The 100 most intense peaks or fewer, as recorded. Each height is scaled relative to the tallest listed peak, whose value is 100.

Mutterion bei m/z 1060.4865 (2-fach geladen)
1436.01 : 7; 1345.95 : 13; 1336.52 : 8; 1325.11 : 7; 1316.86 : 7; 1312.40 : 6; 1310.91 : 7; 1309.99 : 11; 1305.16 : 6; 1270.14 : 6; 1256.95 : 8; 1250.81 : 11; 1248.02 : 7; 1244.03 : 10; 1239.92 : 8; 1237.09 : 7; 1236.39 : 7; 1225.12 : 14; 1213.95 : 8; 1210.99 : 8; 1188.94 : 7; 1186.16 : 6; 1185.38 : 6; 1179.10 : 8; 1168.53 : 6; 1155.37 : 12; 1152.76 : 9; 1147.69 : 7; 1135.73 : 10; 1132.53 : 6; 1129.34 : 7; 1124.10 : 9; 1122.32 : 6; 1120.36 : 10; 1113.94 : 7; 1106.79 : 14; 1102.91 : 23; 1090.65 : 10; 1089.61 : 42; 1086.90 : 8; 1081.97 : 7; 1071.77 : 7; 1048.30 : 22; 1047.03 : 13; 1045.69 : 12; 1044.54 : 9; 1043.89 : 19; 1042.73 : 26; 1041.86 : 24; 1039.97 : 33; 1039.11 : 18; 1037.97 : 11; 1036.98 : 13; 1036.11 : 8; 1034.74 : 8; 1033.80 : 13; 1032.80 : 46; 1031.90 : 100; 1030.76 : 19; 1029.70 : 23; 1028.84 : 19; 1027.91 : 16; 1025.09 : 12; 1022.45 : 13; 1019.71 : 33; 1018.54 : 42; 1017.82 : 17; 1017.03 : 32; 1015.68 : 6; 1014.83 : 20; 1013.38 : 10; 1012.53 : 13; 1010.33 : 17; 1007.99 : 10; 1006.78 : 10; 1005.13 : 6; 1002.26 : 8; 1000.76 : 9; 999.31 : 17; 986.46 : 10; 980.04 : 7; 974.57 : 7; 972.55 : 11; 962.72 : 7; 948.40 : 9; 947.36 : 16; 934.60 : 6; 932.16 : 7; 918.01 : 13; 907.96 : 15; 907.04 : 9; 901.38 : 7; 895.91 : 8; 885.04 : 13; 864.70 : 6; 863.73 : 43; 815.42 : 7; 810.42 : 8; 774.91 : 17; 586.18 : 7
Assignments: y9+ (863.73), y9+ M+1 (864.70), y10+ (934.60), b8+ (947.36), b8+ M+1 (948.40), b9+ (1018.54), b9+ M+1 (1019.71), y11+ (1031.90), y11+ M+1 (1032.80), b10+ (1089.61), b10+ M+1 (1090.65), y12+ (1102.91), b11-H2O+ (1168.53), y15+ (1345.95)
Interpretation: (ac)-MDVEEEGDAAPAPGPAPAPTR (90%)
PTMs: acetylation on the N-terminus | Calculated monoisotopic mass: 2118.9528 Da | Cleavages seen: 6 of 20 | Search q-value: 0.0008 | Observed mass: 2118.958 Da

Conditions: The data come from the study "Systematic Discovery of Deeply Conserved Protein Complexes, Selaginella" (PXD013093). Material from Selaginella moellendorffii was analysed. Native extract in Tris/NaCl/NP40 buffer; SEC or triple-column ion exchange (PolyWax, PolyWax, PolyCAT) HPLC fractionation; SP3 or ultrafiltration buffer exchange, reduction/alkylation, trypsin digest, C18 desalting; 75 min data-dependent LC-MS/MS on Orbitrap Fusion/Lumos. The sample: run type: fraction series; material: green tissue; extract: native protein extract, size exclusion chromatography; fraction: SEC fraction 23. enzyme=trypsin. MS instrument: Orbitrap Fusion Lumos. Fragment masses are of low resolution, good to about 0.5 m/z.